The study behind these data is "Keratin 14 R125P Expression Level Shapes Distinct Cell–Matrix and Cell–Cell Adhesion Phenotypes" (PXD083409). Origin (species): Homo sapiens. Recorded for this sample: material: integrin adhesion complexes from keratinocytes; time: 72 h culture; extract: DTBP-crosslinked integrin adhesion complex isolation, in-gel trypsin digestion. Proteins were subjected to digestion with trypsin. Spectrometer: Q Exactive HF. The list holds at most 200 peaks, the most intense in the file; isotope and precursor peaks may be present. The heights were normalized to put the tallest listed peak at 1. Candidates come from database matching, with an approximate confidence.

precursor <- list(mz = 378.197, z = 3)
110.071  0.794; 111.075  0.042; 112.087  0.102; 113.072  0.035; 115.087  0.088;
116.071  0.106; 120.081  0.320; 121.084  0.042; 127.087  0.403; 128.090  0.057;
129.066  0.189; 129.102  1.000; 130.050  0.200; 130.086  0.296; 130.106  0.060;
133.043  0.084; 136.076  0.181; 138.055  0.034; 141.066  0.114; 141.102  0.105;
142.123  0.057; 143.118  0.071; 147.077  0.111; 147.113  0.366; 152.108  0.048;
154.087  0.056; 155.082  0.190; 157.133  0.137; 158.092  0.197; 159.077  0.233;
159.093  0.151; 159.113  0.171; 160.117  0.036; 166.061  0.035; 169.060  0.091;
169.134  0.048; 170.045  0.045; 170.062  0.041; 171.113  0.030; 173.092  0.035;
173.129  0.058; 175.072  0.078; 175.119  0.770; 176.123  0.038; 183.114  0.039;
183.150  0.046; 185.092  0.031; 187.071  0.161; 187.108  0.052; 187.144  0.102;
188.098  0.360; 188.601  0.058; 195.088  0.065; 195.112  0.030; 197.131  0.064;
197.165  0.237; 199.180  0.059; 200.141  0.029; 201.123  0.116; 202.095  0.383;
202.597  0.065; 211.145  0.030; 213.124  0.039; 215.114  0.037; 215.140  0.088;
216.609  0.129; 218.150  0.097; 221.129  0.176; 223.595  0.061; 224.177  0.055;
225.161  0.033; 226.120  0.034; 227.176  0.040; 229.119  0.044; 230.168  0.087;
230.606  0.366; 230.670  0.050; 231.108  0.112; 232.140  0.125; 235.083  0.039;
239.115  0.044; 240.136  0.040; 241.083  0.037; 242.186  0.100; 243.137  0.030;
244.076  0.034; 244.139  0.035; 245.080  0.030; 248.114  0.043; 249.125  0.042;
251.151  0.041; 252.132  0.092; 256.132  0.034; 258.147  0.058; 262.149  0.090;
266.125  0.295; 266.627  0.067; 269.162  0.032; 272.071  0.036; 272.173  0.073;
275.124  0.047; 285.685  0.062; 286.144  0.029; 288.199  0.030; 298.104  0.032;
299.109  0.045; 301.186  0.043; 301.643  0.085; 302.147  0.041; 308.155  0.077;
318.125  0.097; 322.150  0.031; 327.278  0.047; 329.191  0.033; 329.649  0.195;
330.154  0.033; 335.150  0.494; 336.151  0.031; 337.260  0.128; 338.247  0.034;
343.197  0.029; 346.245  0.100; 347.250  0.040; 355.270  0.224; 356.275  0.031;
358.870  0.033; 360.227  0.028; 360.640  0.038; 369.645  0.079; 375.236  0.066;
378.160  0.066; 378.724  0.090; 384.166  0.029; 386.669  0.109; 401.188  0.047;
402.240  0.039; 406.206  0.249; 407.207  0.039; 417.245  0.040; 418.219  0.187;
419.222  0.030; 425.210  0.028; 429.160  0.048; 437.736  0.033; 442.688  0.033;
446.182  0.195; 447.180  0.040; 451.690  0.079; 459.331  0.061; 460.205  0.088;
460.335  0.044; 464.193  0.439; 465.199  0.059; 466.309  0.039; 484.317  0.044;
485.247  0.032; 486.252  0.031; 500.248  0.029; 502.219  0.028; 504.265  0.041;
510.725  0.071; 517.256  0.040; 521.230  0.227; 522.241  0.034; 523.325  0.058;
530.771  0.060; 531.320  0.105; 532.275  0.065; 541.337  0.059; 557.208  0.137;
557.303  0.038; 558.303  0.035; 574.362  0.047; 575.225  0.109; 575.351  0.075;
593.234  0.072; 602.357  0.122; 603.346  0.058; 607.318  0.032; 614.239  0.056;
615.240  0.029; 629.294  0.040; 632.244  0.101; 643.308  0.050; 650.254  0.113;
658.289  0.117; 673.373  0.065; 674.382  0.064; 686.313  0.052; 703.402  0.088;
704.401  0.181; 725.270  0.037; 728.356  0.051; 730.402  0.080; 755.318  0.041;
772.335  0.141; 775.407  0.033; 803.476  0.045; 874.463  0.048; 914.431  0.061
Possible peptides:
1. HGAHGAALWGR, firm
PTMs: none
Elemental formula: C50H73N19O12
Theoretical neutral mass: 1131.5686 Da
Share of listed intensity explained: 21%
Cleavages seen: 8 of 10
Order not shown by the fragments: H1-G2
Peaks accounted for: imm. H = 110.071; imm. H 13C = 111.075; imm. R-17 = 112.087; y1-17 = 158.092; imm. W = 159.093; y1 = 175.119; y1 13C = 176.123; b2 = 195.088; b4(2+) = 202.095; b4(2+) 13C = 202.597; y2-17 = 215.114; b5(2+) = 230.606; b5(2+) 13C = 231.108; y2 = 232.140; b3-18 = 248.114; b3 = 266.125; b7(2+) = 301.643; b7(2+) 13C = 302.147; y3 = 418.219; y3 13C = 419.222; b5 = 460.205; y6 = 673.373; y7 = 730.402